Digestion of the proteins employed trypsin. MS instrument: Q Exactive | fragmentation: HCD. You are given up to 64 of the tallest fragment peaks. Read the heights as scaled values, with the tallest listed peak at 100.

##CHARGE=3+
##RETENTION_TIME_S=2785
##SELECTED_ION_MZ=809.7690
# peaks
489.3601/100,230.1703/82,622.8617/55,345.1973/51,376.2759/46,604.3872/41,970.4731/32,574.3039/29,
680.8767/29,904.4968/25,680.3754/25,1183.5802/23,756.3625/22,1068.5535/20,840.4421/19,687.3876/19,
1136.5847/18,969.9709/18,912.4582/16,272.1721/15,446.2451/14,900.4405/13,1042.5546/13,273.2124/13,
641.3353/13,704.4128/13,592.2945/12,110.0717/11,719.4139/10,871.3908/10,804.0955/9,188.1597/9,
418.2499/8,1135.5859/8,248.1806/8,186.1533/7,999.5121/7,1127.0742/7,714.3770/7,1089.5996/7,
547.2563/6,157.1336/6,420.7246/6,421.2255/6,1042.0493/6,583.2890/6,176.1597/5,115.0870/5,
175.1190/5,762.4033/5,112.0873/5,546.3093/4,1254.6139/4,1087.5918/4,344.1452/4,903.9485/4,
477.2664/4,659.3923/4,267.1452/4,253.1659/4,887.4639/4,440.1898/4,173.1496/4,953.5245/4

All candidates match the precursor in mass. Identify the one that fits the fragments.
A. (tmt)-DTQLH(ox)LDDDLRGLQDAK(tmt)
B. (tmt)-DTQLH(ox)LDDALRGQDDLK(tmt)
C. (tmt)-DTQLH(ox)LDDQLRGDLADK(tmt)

Option B: (tmt)-DTQLH(ox)LDDALRGQDDLK(tmt).

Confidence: 0.90
Peak assignments: 376.2759 (y1) | 489.3601 (y2) | 604.3872 (y3) | 719.4139 (y4) | 904.4968 (y6) | 622.8617 (y9²⁺) | 680.3754 (y10²⁺) | 1042.0493 (y16²⁺) | 345.1973 (b1) | 446.2451 (b2) | 574.3039 (b3) | 687.3876 (b4) | 840.4421 (b5) | 420.7246 (b5²⁺) | 953.5245 (b6) | 477.2664 (b6²⁺) | 1068.5535 (b7) | 1183.5802 (b8) | 592.2945 (b8²⁺) | 1254.6139 (b9) | 762.4033 (b11²⁺) | 912.4582 (b14²⁺) | 969.9709 (b15²⁺) | 887.4639 (y6-NH3) | 583.2890 (b8-H2O²⁺) | 903.9485 (b14-NH3²⁺) | 418.2499 (a2) | 546.3093 (a3) | 659.3923 (a4) | 804.0955 (parent-NH3³⁺) | 267.1452 (internal LH(ox)) | 344.1452 (internal LDD) | 110.0717 (immonium H) | 112.0873 (immonium R-NH3) | 230.1703 (whole tag) | 421.2255 (b5²⁺+i) | 680.8767 (y10²⁺+i) | 970.4731 (b15²⁺+i) | 1042.5546 (y16²⁺+i)